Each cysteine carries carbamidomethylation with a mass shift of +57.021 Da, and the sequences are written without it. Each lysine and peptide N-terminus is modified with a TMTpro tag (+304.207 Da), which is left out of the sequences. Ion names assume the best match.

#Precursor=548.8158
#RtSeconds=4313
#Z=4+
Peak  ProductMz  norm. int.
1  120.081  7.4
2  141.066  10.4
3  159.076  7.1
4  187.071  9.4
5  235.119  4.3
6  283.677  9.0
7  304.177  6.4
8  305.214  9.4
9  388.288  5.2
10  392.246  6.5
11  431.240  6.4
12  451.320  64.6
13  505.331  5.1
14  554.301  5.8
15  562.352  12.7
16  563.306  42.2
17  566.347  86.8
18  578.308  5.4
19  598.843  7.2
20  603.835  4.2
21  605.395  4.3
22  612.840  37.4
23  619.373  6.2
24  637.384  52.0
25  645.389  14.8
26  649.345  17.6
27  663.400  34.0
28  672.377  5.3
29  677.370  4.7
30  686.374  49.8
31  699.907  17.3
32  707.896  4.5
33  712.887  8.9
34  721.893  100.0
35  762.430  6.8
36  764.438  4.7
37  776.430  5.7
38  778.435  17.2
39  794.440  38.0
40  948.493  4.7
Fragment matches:
451.320 → y1
566.347 → y2
283.677 → y2^2+
637.384 → y3
699.907 → y10^2+
392.246 → b1
505.331 → b2
562.352 → b3
663.400 → b4
794.440 → b5
563.306 → b8^2+
612.840 → b9^2+
686.374 → b10^2+
721.893 → b11^2+
778.435 → b12^2+
619.373 → y3-H2O
645.389 → b4-H2O
776.430 → b5-H2O
554.301 → b8-H2O^2+
603.835 → b9-H2O^2+
677.370 → b10-H2O^2+
712.887 → b11-H2O^2+
141.066 → int(GT-H2O)
159.076 → int(GT)
187.071 → int(AD)
235.119 → int(PH)
431.240 → int(PPHV)
578.308 → int(PPHVF)
649.345 → int(PPHVFA)
120.081 → imm(F)
305.214 → intact tag
Candidate: SLGTMPPHVFAIADK 99%
Elemental formula: C88[13C]14H164N20[15N]4O26S; Error: +0.9 ppm; Bonds covered: 12 of 14; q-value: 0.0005; Source protein: Unconventional myosin-VI (Myo6, Q64331); Protein positions: 119-133; Organism: Mus musculus

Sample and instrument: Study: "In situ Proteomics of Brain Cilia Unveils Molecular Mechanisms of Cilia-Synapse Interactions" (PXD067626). The analysed material came from Mus musculus. Conditions of this sample: extract: streptavidin-enriched biotinylated proteins; fraction: fraction 10. Protease: trypsin. The peptide ions were fragmented by HCD.